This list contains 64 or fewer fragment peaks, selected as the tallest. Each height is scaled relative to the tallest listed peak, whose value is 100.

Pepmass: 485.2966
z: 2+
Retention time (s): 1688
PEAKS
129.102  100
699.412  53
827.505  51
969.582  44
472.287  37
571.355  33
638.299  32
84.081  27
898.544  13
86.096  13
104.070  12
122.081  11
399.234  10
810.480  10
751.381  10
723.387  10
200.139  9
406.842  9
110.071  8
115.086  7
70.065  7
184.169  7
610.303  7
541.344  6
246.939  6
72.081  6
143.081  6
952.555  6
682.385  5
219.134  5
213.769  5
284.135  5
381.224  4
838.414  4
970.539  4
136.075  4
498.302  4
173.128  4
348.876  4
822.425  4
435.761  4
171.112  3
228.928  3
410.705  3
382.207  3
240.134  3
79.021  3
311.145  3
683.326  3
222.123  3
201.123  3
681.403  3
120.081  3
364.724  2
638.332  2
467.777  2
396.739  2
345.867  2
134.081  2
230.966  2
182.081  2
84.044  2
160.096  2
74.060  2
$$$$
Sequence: AAKQVPRTV, probability 0.99
PTMs: none; Precursor mass error: +2.0 ppm; Share of listed intensity explained: 51%; Bond coverage: 6 of 8; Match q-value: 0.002; Residues whose order the peaks leave open: P6-R7, T8-V9
Fragment matches: y2 (219.134), y4 (472.287), y5 (571.355), y6 (699.412), y7 (827.505), y8 (898.544), b2 (143.081), b4 (399.234), b5 (498.302), y2-H2O (201.123), y6-H2O (681.403), y6-NH3 (682.385), y7-NH3 (810.480), b4-H2O (381.224), b4-NH3 (382.207), a2 (115.086), precursor (969.582), imm(P) (70.065), imm(V) (72.081), imm(T) (74.060), imm(Q-NH3) (84.044), imm(K-NH3) (84.081)

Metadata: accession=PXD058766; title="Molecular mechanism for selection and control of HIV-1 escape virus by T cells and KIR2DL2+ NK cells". Species listed for the study: Homo sapiens and Human immunodeficiency virus 1. The spectra come from peptides that were not subjected to protease digestion. Acquisition instrument: Q Exactive HF.